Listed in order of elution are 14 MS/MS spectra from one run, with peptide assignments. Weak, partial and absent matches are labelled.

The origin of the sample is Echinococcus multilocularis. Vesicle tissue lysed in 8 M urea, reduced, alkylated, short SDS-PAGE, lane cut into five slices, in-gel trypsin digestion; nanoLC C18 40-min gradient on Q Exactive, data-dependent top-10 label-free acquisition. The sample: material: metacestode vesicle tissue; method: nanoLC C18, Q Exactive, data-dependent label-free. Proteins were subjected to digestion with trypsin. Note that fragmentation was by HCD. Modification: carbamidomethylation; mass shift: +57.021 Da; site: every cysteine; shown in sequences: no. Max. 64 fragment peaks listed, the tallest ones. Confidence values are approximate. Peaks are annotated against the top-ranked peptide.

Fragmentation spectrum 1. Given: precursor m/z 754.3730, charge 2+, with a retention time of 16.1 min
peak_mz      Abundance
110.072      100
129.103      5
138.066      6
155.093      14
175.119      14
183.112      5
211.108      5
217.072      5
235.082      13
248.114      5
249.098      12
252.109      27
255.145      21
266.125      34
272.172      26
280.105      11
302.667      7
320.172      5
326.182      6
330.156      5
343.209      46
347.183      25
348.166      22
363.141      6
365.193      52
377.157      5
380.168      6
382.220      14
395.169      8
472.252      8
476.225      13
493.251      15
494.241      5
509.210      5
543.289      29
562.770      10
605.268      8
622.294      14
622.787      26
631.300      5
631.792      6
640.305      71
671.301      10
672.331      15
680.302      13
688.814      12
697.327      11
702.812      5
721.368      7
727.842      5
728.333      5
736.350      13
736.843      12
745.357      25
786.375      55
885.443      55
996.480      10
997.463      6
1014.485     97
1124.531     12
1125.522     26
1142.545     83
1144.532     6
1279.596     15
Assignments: {"175.119": "y1 +R", "272.172": "y2 +P", "343.209": "y3 +A", "472.252": "y4 +E", "543.289": "y5 +A", "672.331": "y6 +E", "786.375": "y7 +N", "885.443": "y8 +V", "1014.485": "y9 +E", "1142.545": "y10 +Q", "1279.596": "y11 +H", "640.305": "y11++", "697.327": "y12++ +N", "365.193": "b3 +INH", "493.251": "b4 +Q", "622.294": "b5 +E", "721.368": "b6 +V", "255.145": "y2-NH3", "326.182": "y3-NH3", "996.480": "y9-H2O", "997.463": "y9-NH3", "1124.531": "y10-H2O", "1125.522": "y10-NH3", "562.770": "y10-H2O++", "631.300": "y11-H2O++", "631.792": "y11-NH3++", "688.814": "y12-NH3++", "211.108": "b2-NH3", "347.183": "b3-H2O", "348.166": "b3-NH3", "476.225": "b4-NH3", "605.268": "b5-NH3", "745.357": "prec-NH3++", "252.109": "internal NH", "266.125": "internal HQ", "377.157": "internal HQE-H2O", "380.168": "internal NHQ", "395.169": "internal HQE", "509.210": "internal NHQE", "110.072": "immonium H"}
Best match: INHQEVNEAEAPR with an M+1 precursor (prob. 99%)
Mods: none
Molecular formula: C62H99N21O23
Order taken from the database: none

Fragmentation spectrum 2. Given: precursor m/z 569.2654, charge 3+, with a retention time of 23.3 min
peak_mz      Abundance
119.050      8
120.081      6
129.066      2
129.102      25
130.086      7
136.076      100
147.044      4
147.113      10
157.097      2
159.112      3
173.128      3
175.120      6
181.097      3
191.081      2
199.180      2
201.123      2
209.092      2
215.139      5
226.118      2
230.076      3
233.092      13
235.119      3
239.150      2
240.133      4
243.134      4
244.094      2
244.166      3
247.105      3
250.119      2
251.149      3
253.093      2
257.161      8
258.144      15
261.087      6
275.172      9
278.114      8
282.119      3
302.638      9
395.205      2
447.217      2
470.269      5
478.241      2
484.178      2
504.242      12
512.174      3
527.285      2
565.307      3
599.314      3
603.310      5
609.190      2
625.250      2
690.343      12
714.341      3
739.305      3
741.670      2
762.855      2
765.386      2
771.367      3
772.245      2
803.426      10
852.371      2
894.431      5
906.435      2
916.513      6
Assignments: {"147.113": "y1 +K", "275.172": "y2 +Q", "447.217": "y4 +GD", "504.242": "y5 +G", "603.310": "y6 +V", "690.343": "y7 +S", "803.426": "y8 +L", "916.513": "y9 +L", "527.285": "y10++ +H", "599.314": "y12++ +GS", "714.341": "y14++ +DD", "771.367": "y15++ +N", "278.114": "b2 +YN", "129.102": "y1-H2O", "130.086": "y1-NH3", "257.161": "y2-H2O", "258.144": "y2-NH3", "762.855": "y15-NH3++", "261.087": "b2-NH3", "250.119": "a2", "157.097": "internal VG", "173.128": "internal LS-CO", "201.123": "internal LS", "230.076": "internal ND", "244.094": "internal DQ", "251.149": "internal HL", "282.119": "internal GSH", "395.205": "internal GSHL", "136.076": "immonium Y"}
Best match: YNDDGSHLLSVGGDQK with an M+1 precursor (prob. 99%)
Mods: none
Molecular formula: C71H109N21O28
Order taken from the database: G5-S6, G13-D14

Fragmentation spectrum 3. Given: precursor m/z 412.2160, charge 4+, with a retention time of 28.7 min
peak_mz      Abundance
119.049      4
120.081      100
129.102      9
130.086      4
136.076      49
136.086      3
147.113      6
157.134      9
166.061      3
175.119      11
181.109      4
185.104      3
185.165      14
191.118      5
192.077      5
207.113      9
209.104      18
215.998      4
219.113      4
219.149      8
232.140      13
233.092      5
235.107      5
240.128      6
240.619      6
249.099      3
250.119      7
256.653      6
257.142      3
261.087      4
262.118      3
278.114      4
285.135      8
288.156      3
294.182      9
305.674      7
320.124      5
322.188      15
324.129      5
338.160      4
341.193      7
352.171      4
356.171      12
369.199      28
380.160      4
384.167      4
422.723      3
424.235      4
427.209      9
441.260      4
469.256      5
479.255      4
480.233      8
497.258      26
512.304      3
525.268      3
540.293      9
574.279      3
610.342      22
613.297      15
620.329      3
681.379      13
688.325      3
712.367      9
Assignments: {"175.119": "y1 +R", "232.140": "y2 +G", "369.199": "y3 +H", "185.104": "y3++", "497.258": "y4 +Q", "610.342": "y5 +L", "305.674": "y5++", "681.379": "y6 +A", "341.193": "y6++", "422.723": "y7++ +Y", "322.188": "b3 +IAH", "469.256": "b4 +F", "540.293": "b5 +A", "352.171": "y3-NH3", "480.233": "y4-NH3", "240.619": "y4-NH3++", "157.134": "a2", "441.260": "a4", "181.109": "internal AH-CO", "191.118": "internal FA-CO", "207.113": "internal YA-CO", "209.104": "internal AH", "219.113": "internal FA", "235.107": "internal YA", "250.119": "internal NY-CO", "257.142": "internal HF-CO", "262.118": "internal FN", "278.114": "internal NY", "285.135": "internal HF", "356.171": "internal AHF", "427.209": "internal AHFA", "120.081": "immonium F", "136.076": "immonium Y"}
Best match: IAHFAFNYALQHGR with an M+1 precursor (prob. 99%)
Mods: none
Molecular formula: C77H109N23O18
Order taken from the database: I1-H3, F6-N7

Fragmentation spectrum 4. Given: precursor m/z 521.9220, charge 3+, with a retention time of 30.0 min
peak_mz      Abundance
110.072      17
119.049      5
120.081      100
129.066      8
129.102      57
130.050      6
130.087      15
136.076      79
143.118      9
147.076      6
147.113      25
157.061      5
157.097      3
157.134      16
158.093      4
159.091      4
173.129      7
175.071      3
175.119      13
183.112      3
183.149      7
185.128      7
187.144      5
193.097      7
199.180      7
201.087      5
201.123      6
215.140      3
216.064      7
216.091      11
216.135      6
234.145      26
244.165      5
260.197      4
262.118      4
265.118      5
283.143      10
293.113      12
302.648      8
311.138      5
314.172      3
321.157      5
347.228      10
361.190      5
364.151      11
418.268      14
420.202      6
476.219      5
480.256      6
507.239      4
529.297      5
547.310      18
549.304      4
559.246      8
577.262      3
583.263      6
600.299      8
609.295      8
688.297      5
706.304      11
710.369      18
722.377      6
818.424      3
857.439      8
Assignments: {"147.113": "y1 +K", "234.145": "y2 +S", "347.228": "y3 +L", "418.268": "y4 +A", "547.310": "y5 +E", "710.369": "y6 +Y", "857.439": "y7 +F", "361.190": "b3 +KMT", "476.219": "b4 +D", "577.262": "b5 +T", "706.304": "b6 +E", "129.102": "y1-H2O", "130.087": "y1-NH3", "216.135": "y2-H2O", "201.123": "y4-NH3++", "529.297": "y5-H2O", "559.246": "b5-H2O", "688.297": "b6-H2O", "157.134": "internal AL-CO", "185.128": "internal AL", "201.087": "internal EA", "265.118": "internal YE-CO", "283.143": "internal FY-CO", "293.113": "internal YE", "311.138": "internal FY", "314.172": "internal EAL", "364.151": "internal YEA", "120.081": "immonium F", "136.076": "immonium Y"}
Best match: KMTDTEFYEALSK with an M+1 precursor (prob. 99%)
Mods: none
Molecular formula: C69H107N15O24S
Order taken from the database: K1-T3

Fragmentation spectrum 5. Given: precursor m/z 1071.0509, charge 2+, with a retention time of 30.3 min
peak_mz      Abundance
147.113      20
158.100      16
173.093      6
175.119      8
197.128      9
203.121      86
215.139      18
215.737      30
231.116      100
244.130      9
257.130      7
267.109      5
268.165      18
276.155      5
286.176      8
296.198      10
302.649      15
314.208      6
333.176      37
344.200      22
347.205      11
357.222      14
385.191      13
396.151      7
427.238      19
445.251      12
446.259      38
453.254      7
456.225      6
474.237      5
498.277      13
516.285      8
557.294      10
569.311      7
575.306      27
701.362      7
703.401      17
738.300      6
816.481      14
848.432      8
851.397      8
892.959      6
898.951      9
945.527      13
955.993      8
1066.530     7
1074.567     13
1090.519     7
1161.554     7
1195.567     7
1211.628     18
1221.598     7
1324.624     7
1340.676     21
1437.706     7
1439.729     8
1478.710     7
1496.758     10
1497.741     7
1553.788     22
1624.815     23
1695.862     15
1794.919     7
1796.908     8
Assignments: {"147.113": "y1 +K", "276.155": "y2 +E", "333.176": "y3 +G", "446.259": "y4 +L", "575.306": "y5 +E", "703.401": "y6 +K", "816.481": "y7 +L", "945.527": "y8 +E", "1074.567": "y9 +E", "1211.628": "y10 +H", "1340.676": "y11 +E", "1439.729": "y12 +V", "1496.758": "y13 +G", "1553.788": "y14 +G", "1624.815": "y15 +A", "1695.862": "y16 +A", "848.432": "y16++", "1796.908": "y17 +T", "898.951": "y17++", "231.116": "b2 +MV", "344.200": "b3 +L", "445.251": "b4 +T", "516.285": "b5 +A", "701.362": "b8 +AGG", "1066.530": "b11 +VEH", "1195.567": "b12 +E", "1324.624": "b13 +E", "1437.706": "b14 +L", "557.294": "y5-H2O", "427.238": "b4-H2O", "498.277": "b5-H2O", "569.311": "b6-H2O", "203.121": "a2", "173.093": "internal TA", "197.128": "internal LT-H2O", "215.139": "internal LT", "244.130": "internal TAA", "267.109": "internal EH", "268.165": "internal LTA-H2O", "286.176": "internal LTA", "296.198": "internal VLT-H2O", "314.208": "internal VLT", "396.151": "internal EHE"}
Best match: MVLTAAGGVEHEELKELGEK with an M+1 precursor (prob. 99%)
Mods: none
Molecular formula: C92H154N24O32S
Order taken from the database: M1-V2

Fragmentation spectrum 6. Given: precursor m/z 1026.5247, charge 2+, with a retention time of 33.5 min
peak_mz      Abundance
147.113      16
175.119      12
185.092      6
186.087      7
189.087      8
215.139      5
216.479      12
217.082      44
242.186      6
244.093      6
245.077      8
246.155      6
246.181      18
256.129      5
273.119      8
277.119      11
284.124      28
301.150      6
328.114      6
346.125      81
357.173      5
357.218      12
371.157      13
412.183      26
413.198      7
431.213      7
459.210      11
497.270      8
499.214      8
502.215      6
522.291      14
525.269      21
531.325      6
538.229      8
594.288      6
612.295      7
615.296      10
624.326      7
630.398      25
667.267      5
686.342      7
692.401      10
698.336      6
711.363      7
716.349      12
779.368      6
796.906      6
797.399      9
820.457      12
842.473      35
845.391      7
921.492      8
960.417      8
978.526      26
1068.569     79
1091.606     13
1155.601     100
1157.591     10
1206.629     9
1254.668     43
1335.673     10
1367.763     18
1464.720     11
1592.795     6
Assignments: {"147.113": "y1 +K", "246.181": "y2 +V", "522.291": "y4 +FE", "692.401": "y6 +GL", "820.457": "y8 +GA", "921.492": "y9 +T", "978.526": "y10 +G", "1091.606": "y11 +I", "1206.629": "y12 +D", "1335.673": "y13 +E", "1464.720": "y14 +E", "1592.795": "y15 +K", "796.906": "y15++", "217.082": "b2 +TD", "346.125": "b3 +E", "459.210": "b4 +I", "716.349": "b6 +KE", "845.391": "b7 +E", "960.417": "b8 +D", "357.218": "y3-H2O", "328.114": "b3-H2O", "698.336": "b6-H2O", "189.087": "a2", "431.213": "a4", "186.087": "internal GAG", "502.215": "internal KEED"}
Best match: TDEIKEEDIGTGAGLFEVK with an M+1 precursor (prob. 90%)
Mods: none
Molecular formula: C89H143N21O34
Order taken from the database: T1-D2, G12-A13, G14-L15, F16-E17

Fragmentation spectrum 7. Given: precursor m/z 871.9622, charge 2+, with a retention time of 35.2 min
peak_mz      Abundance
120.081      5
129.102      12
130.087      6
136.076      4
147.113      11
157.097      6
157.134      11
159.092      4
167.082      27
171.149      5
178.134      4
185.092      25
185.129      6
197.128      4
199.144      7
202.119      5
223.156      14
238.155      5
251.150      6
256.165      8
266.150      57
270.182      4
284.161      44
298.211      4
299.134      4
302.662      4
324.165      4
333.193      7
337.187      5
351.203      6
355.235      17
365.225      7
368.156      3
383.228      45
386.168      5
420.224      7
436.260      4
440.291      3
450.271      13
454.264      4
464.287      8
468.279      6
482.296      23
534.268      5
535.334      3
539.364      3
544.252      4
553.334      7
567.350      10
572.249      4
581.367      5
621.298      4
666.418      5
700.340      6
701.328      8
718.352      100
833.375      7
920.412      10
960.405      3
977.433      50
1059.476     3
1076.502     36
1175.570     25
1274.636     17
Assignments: {"147.113": "y1 +K", "333.193": "y2 +W", "420.224": "y3 +S", "534.268": "y4 +N", "621.298": "y5 +S", "718.352": "y6 +P", "833.375": "y7 +D", "920.412": "y8 +S", "977.433": "y9 +G", "1076.502": "y10 +V", "1175.570": "y11 +V", "1274.636": "y12 +V", "185.129": "b2 +AL", "468.279": "b5 +PSV", "567.350": "b6 +V", "666.418": "b7 +V", "129.102": "y1-H2O", "130.087": "y1-NH3", "700.340": "y6-H2O", "701.328": "y6-NH3", "960.405": "y9-NH3", "1059.476": "y10-NH3", "351.203": "b4-H2O", "450.271": "b5-H2O", "157.134": "a2", "157.097": "internal VG", "167.082": "internal PS-H2O", "171.149": "internal VV-CO", "185.092": "internal PS", "199.144": "internal VV", "256.165": "internal VVG", "266.150": "internal PSV-H2O", "284.161": "internal PSV", "298.211": "internal VVV", "299.134": "internal PSN", "355.235": "internal VVVG", "383.228": "internal PSVV", "386.168": "internal PSNS", "482.296": "internal PSVVV", "572.249": "internal PSNSW", "581.367": "internal PSVVVV", "159.092": "immonium W"}
Best match: ALPSVVVVGSDPSNSWK with an M+1 precursor (prob. 99%)
Mods: none
Molecular formula: C78H124N20O25
Order taken from the database: A1-L2, P3-V5

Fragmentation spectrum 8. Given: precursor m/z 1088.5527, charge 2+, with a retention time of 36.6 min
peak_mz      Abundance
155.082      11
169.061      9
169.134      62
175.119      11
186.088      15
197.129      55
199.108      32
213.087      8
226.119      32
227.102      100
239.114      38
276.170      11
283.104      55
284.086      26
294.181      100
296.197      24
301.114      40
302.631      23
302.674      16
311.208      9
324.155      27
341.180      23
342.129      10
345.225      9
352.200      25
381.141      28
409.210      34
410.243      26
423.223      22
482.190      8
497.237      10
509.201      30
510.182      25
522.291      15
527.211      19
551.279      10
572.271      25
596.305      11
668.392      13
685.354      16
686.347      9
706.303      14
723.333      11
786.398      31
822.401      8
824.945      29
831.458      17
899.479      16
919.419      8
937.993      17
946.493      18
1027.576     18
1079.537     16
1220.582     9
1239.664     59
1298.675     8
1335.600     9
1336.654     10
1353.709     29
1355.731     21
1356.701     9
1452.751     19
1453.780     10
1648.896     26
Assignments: {"294.181": "y2 +FK", "409.210": "y3 +D", "572.271": "y4 +Y", "685.354": "y5 +L", "786.398": "y6 +T", "899.479": "y7 +L", "1027.576": "y8 +K", "1239.664": "y10 +PD", "1353.709": "y11 +N", "1452.751": "y12 +V", "1648.896": "y14 +PV", "824.945": "y14++", "937.993": "y16++ +PE", "186.088": "b2 +QG", "301.114": "b3 +D", "527.211": "b5 +PE", "723.333": "b7 +PV", "822.401": "b8 +V", "276.170": "y2-H2O", "1336.654": "y11-NH3", "169.061": "b2-NH3", "283.104": "b3-H2O", "284.086": "b3-NH3", "381.141": "b4-NH3", "509.201": "b5-H2O", "510.182": "b5-NH3", "706.303": "b7-NH3", "919.419": "b9-NH3", "686.347": "b13-H2O++", "1079.537": "prec-NH3++", "169.134": "internal PV-CO", "197.129": "internal PV", "199.108": "internal PE-CO", "213.087": "internal DP", "227.102": "internal PE", "296.197": "internal PVV", "324.155": "internal PEP", "341.180": "internal PDK", "342.129": "internal DPE", "410.243": "internal PVVN", "423.223": "internal PEPV", "522.291": "internal PEPVV"}
Best match: QGDPEPVVNPDKLTLYDFK with an M+1 precursor (prob. 99%)
Mods: none
Molecular formula: C99H151N23O32
Order taken from the database: Q1-G2, P4-E5, P6-V7, P10-D11, F18-K19

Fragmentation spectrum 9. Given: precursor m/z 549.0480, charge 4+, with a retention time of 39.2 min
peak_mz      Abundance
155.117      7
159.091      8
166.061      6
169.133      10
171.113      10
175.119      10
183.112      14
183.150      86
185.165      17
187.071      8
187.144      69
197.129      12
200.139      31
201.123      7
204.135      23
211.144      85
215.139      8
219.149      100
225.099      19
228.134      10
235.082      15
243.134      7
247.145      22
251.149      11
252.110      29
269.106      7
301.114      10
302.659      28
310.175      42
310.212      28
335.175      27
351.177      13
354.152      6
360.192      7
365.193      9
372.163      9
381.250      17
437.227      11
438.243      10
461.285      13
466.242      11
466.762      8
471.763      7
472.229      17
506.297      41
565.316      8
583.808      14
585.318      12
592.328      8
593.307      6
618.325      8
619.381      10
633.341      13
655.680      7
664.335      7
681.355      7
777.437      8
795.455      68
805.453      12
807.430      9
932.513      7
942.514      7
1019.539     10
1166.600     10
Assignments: {"204.135": "y2 +GK", "335.175": "y3 +M", "472.229": "y4 +H", "585.318": "y5 +L", "795.455": "y7 +PL", "932.513": "y8 +H", "466.762": "y8++", "1019.539": "y9 +S", "1166.600": "y10 +F", "583.808": "y10++", "633.341": "y11++ +V", "247.145": "b2 +FV", "219.149": "a2", "301.114": "internal NGE", "310.212": "internal VPL", "381.250": "internal PLVA", "461.285": "internal HPLL", "592.328": "internal PLLHM"}
Best match: FVPLVANGEVFSHPLLHMGK with an M+1 precursor (prob. 95%) or FVPLVAN(+0.98)GEVFSHPLLHMGK (prob. 5%)
Mods: none
Molecular formula: C103H158N26O25S
Order taken from the database: F1-V2, P3-E9, P14-L15, G19-K20

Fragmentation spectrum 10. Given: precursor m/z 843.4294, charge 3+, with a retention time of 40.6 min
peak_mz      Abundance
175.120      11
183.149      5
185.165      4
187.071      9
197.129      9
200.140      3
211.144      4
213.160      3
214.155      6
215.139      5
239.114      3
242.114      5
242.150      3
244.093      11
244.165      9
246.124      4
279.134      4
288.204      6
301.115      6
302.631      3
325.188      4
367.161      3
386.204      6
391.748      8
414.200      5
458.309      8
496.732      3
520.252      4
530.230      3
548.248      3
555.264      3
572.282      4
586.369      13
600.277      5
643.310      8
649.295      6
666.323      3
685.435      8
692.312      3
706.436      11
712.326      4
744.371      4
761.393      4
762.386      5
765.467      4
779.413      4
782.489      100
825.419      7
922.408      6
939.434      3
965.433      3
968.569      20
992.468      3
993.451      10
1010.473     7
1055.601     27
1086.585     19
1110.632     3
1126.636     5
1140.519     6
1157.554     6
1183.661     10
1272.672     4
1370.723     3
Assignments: {"175.120": "y1 +R", "288.204": "y2 +I", "458.309": "y4 +GL", "586.369": "y5 +Q", "685.435": "y6 +V", "782.489": "y7 +P", "391.748": "y7++", "968.569": "y8 +W", "1055.601": "y9 +S", "1126.636": "y10 +A", "1183.661": "y11 +G", "242.150": "b2 +QI", "666.323": "b6", "779.413": "b7 +I", "939.434": "b8 +C", "1010.473": "b9 +A", "1157.554": "b10 +F", "765.467": "y7-NH3", "548.248": "b5-NH3", "649.295": "b6-NH3", "761.393": "b7-H2O", "762.386": "b7-NH3", "922.408": "b8-NH3", "992.468": "b9-H2O", "993.451": "b9-NH3", "496.732": "b9-H2O++", "1140.519": "b10-NH3", "692.312": "b13-NH3++", "214.155": "a2", "187.071": "internal EG", "197.129": "internal PV", "215.139": "internal TI", "239.114": "internal HT", "244.093": "internal GEG", "325.188": "internal PVQ"}
Best match: QIEGHTICAFGEGASWPVQGLIR with an M+2 precursor (prob. 99%)
Mods: only the fixed ones
Molecular formula: C112H172N32O33S
Order taken from the database: Q1-I2, E3-T6, G11-E12, G20-L21

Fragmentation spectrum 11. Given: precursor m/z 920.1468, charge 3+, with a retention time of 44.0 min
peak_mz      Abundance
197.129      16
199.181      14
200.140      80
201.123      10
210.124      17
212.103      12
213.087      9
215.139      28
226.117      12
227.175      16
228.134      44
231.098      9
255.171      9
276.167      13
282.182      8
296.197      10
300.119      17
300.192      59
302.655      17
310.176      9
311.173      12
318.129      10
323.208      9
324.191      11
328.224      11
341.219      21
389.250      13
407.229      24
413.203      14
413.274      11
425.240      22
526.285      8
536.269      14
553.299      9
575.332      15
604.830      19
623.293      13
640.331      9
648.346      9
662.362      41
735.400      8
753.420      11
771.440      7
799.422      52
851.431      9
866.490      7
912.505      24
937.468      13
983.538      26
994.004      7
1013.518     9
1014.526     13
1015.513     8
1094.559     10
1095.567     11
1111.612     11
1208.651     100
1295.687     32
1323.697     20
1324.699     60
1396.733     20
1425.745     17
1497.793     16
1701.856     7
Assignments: {"276.167": "y2 +TR", "389.250": "y3 +I", "575.332": "y4 +W", "662.362": "y5 +S", "799.422": "y6 +H", "912.505": "y7 +L", "983.538": "y8 +A", "1111.612": "y9 +Q", "1208.651": "y10 +P", "604.830": "y10++", "1295.687": "y11 +S", "648.346": "y11++", "1396.733": "y12 +T", "1497.793": "y13 +T", "1701.856": "y15 +GF", "851.431": "y15++", "937.468": "y17++ +GD", "994.004": "y18++ +L", "228.134": "b2 +QV", "341.219": "b3 +L", "210.124": "b2-H2O", "323.208": "b3-H2O", "324.191": "b3-NH3", "425.240": "b4-NH3", "553.299": "b5-H2O", "640.331": "b6-H2O", "753.420": "b7-H2O", "866.490": "b8-H2O", "1095.567": "b11-H2O", "200.140": "a2", "197.129": "internal LT-H2O", "199.181": "internal LL-CO", "201.123": "internal SL", "213.087": "internal TE-H2O", "215.139": "internal LT", "226.117": "internal PQ", "227.175": "internal LL", "231.098": "internal TE", "300.119": "internal TES-H2O", "318.129": "internal TES"}
Best match: QVLTESLLGDGFTTSPQALHSWITR with an M+1 precursor (prob. 99%)
Mods: none
Molecular formula: C123H193N33O39
Order taken from the database: Q1-V2, T4-L7, G9-D10, G11-F12, T24-R25

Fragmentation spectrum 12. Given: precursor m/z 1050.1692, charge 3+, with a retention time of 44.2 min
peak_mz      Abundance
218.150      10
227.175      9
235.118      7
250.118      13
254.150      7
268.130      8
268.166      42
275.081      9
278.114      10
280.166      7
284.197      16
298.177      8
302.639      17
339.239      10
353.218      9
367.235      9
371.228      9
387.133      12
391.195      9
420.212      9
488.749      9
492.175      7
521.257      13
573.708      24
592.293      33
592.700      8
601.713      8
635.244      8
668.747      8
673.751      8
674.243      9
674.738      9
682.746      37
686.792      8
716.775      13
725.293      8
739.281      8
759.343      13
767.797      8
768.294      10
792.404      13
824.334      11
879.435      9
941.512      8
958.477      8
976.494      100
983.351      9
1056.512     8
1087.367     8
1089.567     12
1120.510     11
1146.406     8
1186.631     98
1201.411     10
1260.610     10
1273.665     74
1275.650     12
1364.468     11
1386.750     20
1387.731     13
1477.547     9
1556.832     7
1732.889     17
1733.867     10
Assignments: {"218.150": "y2 +AK", "420.212": "y4 +SD", "521.257": "y5 +T", "592.293": "y6 +A", "792.404": "y8 +TV", "879.435": "y9 +S", "976.494": "y10 +P", "488.749": "y10++", "1089.567": "y11 +L", "1186.631": "y12 +P", "1273.665": "y13 +S", "1386.750": "y14 +I", "1556.832": "y16 +GL", "1087.367": "b9", "1201.411": "b10 +N", "1364.468": "b11 +Y", "682.746": "b11++", "1477.547": "b12 +L", "739.281": "b12++", "824.334": "b14++ +LG", "958.477": "y10-H2O", "592.700": "b10-NH3++", "673.751": "b11-H2O++", "674.243": "b11-NH3++", "227.175": "internal LL", "235.118": "internal PH", "250.118": "internal NY-CO", "275.081": "internal CN", "278.114": "internal NY", "280.166": "internal ISP-H2O", "284.197": "internal LLG", "298.177": "internal ISP", "371.228": "internal GLIS", "391.195": "internal NYL"}
Best match: SMPHNECACNYLLGLISPLPSTVATSDAK with an M+2 precursor (prob. 99%)
Mods: only the fixed ones
Molecular formula: C134H216N36O45S3
Order taken from the database: S1-C9, T22-V23, S26-D27, A28-K29

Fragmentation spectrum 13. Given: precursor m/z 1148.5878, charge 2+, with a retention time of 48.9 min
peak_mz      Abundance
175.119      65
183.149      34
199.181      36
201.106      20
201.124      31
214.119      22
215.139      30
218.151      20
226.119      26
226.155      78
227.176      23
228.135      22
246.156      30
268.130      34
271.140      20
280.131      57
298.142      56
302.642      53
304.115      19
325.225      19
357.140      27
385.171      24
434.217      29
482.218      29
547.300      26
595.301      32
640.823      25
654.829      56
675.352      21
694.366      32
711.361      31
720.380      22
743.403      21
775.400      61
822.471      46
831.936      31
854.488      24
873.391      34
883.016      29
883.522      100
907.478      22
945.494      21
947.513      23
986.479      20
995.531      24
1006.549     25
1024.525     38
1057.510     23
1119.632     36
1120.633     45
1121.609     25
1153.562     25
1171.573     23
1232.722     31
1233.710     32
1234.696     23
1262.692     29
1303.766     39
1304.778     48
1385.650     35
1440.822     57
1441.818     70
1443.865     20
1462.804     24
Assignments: {"175.119": "y1 +R", "246.156": "y2 +A", "947.513": "y9", "1262.692": "y12 +TTL", "1462.804": "y14 +TV", "201.124": "b2 +LS"}
Best match: LSPSGDFETVTTLTLTLSADAR with an M+1 precursor (prob. 70%)

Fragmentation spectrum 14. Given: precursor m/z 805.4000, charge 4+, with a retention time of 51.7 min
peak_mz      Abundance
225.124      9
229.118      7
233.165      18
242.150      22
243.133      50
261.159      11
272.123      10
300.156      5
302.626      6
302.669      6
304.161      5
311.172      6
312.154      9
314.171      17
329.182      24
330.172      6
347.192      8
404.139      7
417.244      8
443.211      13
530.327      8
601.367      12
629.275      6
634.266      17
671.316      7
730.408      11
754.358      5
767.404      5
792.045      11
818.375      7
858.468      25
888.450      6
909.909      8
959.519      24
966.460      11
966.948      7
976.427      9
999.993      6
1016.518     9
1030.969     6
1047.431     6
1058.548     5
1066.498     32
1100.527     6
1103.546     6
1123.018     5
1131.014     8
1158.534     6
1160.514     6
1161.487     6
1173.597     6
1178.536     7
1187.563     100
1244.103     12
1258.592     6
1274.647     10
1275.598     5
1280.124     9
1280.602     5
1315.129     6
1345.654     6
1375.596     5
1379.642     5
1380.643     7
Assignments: {"347.192": "y3 +QSI", "959.519": "y9", "243.133": "b2 +LE", "314.171": "b3 +A", "443.211": "b4 +E", "671.316": "b6 +LD", "1100.527": "b10", "999.993": "b18++", "1187.563": "b21++ +MED", "792.045": "b21+++", "1244.103": "b22++ +I", "1315.129": "b24++ +AA", "1379.642": "b25++ +E", "329.182": "y3-H2O", "330.172": "y3-NH3", "225.124": "b2-H2O", "1178.536": "b21-H2O++", "229.118": "internal LD", "242.150": "internal LQ", "272.123": "internal AAE", "300.156": "internal LDA"}
Best match: LEAELDAEKTLNASLREDMEDIAAELQSI with an M+1 precursor (prob. 90%)
Mods: none
Molecular formula: C135H225N35O53S
Order taken from the database: L1-E2, L5-D6, A7-T10, L11-D18, M19-E20, Q27-I29